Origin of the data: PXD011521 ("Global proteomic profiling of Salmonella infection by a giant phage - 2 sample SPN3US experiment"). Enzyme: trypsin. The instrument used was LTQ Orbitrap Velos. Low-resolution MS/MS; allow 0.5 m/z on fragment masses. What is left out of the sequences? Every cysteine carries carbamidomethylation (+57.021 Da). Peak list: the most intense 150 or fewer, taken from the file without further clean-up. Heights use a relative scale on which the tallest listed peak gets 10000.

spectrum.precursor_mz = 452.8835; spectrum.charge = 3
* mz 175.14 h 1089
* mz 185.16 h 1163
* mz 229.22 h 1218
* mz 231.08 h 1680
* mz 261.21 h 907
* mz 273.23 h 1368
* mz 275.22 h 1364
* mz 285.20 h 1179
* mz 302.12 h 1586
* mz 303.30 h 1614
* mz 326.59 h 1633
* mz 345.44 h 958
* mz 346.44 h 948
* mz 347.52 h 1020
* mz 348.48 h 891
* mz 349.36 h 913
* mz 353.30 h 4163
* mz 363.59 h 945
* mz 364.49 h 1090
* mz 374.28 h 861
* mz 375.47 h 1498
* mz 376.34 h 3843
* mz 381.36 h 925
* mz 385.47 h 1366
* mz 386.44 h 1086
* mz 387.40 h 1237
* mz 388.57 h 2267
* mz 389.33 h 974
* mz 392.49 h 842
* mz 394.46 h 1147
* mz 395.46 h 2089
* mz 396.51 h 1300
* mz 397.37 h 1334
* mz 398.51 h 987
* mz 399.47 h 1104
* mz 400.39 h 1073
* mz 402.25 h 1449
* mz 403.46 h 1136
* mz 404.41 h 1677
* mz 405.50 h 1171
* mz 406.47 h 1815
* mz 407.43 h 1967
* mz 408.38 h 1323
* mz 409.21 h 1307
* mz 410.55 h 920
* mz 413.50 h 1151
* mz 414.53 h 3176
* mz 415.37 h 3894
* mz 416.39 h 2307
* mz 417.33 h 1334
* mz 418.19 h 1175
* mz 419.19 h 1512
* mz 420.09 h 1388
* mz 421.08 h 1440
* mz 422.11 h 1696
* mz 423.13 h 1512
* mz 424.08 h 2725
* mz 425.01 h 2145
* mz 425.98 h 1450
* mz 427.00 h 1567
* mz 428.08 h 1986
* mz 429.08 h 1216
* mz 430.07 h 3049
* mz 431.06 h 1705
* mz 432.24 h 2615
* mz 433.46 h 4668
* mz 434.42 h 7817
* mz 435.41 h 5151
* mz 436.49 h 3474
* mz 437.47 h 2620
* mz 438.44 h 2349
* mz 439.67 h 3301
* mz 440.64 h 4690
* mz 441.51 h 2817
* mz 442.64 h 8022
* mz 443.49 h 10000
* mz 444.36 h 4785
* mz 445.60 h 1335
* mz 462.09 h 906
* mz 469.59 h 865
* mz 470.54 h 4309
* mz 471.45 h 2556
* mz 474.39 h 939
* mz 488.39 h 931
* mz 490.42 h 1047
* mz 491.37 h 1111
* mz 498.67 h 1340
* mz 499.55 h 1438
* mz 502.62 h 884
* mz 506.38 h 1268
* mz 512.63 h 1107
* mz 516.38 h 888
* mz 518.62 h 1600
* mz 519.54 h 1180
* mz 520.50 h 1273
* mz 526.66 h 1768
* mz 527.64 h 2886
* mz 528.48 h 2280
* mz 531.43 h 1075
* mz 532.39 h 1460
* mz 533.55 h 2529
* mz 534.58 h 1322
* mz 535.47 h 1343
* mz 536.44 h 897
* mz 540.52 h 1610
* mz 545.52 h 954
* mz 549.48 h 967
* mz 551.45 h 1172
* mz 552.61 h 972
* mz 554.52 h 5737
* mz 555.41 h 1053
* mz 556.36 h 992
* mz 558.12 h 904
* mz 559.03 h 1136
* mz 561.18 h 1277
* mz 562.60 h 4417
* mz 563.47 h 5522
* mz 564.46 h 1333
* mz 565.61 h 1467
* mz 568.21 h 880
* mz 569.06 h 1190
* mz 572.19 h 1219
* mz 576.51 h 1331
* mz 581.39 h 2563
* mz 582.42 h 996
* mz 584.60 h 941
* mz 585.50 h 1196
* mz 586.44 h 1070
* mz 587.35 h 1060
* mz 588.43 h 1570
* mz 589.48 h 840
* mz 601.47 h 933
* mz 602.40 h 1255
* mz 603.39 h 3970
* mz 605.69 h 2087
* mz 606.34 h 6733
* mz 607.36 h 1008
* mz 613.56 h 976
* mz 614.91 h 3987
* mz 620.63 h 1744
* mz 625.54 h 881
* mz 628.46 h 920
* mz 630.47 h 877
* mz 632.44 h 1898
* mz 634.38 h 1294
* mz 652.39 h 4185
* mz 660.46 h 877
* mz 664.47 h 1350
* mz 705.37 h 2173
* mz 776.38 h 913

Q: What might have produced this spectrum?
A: GAGFTFAVDDTQK
Assignment confidence: very strong

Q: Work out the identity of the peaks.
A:
* 275.22 = y2
* 353.30 = y6++
* 376.34 = y3
* 491.37 = y4 or b10++
* 581.39 = b6
* 582.42 = b6 13C
* 606.34 = y5
* 607.36 = y5 13C
* 614.91 = y11++
* 652.39 = b7
* 705.37 = y6
* 776.38 = y7

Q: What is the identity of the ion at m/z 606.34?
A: That peak, m/z 606.34, is y5: the last 5 residues (DDTQK), charge 1+.

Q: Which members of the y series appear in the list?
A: y2, y3, y5, y6, y7 and y11.